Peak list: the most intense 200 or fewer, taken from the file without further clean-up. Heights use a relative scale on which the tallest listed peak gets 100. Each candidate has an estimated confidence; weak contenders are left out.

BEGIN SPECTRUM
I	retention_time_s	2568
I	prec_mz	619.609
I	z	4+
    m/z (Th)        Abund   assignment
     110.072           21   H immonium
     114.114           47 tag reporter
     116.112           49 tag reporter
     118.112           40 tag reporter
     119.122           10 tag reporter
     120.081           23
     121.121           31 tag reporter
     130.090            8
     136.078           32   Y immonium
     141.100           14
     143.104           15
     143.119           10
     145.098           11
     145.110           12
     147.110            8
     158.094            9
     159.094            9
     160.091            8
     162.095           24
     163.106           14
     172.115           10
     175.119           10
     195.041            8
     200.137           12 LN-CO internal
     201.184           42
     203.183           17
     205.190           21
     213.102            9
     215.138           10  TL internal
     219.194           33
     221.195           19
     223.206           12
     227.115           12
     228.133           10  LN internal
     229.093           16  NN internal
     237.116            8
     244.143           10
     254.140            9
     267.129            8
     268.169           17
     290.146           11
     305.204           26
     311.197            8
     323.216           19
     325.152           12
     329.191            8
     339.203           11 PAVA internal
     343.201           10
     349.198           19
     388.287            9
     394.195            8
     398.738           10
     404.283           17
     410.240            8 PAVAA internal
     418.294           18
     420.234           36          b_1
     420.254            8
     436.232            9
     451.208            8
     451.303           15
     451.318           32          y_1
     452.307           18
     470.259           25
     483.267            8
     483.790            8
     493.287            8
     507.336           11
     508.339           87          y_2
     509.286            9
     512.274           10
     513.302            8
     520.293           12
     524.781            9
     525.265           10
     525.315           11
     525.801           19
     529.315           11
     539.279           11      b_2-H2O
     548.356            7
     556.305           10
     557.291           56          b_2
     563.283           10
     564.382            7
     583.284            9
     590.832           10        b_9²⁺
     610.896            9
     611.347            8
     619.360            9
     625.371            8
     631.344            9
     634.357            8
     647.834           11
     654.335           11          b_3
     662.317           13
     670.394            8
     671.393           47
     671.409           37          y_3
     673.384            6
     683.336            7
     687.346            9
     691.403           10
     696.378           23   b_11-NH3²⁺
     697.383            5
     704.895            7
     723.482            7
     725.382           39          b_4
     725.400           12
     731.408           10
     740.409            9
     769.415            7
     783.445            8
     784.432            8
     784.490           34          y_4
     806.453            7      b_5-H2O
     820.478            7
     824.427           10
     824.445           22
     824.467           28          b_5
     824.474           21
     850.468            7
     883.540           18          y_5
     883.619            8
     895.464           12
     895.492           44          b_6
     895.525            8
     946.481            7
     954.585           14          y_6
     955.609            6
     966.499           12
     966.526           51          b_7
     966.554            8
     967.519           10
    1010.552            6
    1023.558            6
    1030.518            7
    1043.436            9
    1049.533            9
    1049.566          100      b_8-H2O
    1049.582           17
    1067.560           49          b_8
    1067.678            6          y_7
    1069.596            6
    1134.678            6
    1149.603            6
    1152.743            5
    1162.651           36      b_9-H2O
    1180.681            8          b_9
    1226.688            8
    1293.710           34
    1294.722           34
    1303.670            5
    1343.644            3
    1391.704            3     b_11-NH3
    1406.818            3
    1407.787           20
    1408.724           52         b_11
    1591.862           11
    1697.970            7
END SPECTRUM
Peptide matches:
1. (+304.21)-DHPAVAATLNNLAVLYGK(+304.21)	99%
PTMs: an iTRAQ 8-plex tag on the N-terminus and an iTRAQ 8-plex tag on K18
Elemental formula: C98[13C]14H183N29[15N]2O31
Intensity explained: 43%
Cleavages seen: 16 of 17
Observed mass: 2474.407 Da
Stretches of unproven order: none

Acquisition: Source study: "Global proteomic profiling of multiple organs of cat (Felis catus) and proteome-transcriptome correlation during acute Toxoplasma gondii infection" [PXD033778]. The sample is from Felis catus. Sample details: time: 7 days post-infection. Peptides were produced with trypsin as the protease. Acquired on TripleTOF 5600.